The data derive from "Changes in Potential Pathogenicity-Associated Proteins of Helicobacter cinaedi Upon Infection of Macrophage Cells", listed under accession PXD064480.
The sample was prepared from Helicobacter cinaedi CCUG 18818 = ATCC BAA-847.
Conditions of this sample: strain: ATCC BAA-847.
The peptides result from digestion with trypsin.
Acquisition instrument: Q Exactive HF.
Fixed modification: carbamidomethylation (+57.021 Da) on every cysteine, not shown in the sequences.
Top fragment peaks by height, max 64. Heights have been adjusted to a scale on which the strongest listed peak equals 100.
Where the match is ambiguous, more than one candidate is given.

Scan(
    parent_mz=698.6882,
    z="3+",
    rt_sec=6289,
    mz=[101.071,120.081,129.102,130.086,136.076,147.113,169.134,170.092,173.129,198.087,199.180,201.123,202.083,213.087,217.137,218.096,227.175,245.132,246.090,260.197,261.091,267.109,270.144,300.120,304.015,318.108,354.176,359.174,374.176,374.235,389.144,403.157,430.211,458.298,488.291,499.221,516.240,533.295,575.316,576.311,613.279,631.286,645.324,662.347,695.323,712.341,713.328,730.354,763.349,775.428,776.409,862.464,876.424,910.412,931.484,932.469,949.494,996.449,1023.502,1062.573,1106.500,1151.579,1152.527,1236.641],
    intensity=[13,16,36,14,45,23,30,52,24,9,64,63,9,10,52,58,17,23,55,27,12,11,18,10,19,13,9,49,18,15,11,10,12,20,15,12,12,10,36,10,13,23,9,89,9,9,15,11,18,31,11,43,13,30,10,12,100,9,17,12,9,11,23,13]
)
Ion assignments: y1 at 147.113 | y2 at 260.197 | y3 at 374.235 | y5 at 575.316 | y6 at 662.347 | y7 at 775.428 | y8 at 862.464 | y9 at 949.494 | y10 at 1062.573 | y12 at 1236.641 | b2 at 246.090 | b3 at 359.174 | b4 at 430.211 | b6 at 631.286 | b7 at 730.354 | y1-H2O at 129.102 | y1-NH3 at 130.086 | y6-NH3 at 645.324 | y9-H2O at 931.484 | y9-NH3 at 932.469 | b6-H2O at 613.279 | b7-H2O at 712.341 | b7-NH3 at 713.328 | a2 at 218.096 | int SI-CO at 173.129 | int SI at 201.123 | int NS at 202.083 | int MI-CO at 217.137 | int MI at 245.132 | int SSNN at 403.157 | imm Q at 101.071
Possible identities:
  NMIANSVQSSISSLSSNNLK - almost certain, 99%
Monoisotopic mass: 2093.0423 Da | Explained intensity: 61% | Bonds covered: 15 of 19 | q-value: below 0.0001 | Observed mass: 2093.043 Da